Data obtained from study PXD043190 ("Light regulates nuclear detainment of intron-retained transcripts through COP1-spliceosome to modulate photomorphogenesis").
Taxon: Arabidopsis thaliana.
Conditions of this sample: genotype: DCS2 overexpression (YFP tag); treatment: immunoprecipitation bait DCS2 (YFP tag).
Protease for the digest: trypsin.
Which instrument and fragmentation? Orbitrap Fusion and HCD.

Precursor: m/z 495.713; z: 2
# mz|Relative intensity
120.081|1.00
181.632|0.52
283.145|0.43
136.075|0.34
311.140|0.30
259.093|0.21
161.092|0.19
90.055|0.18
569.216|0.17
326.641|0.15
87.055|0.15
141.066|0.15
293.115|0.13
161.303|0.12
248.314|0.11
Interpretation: FYEEFNAA (very strong)
Modified residues: none
Elemental formula: C47H59N9O15
Intensity explained: 75%
Backbone bonds with an ion: 4 of 7
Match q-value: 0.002
Measured neutral mass: 989.411 Da
Cleavage: one end was not made by the enzyme
Stretches of unproven order: F1-Y2, F5-N6
Ion assignments: 90.06: y1; 161.09: y2; 311.14: b2; 569.22: b4; 283.15: a2; 259.09: internal EE; 293.12: internal YE; 87.06: immonium N; 120.08: immonium F; 136.08: immonium Y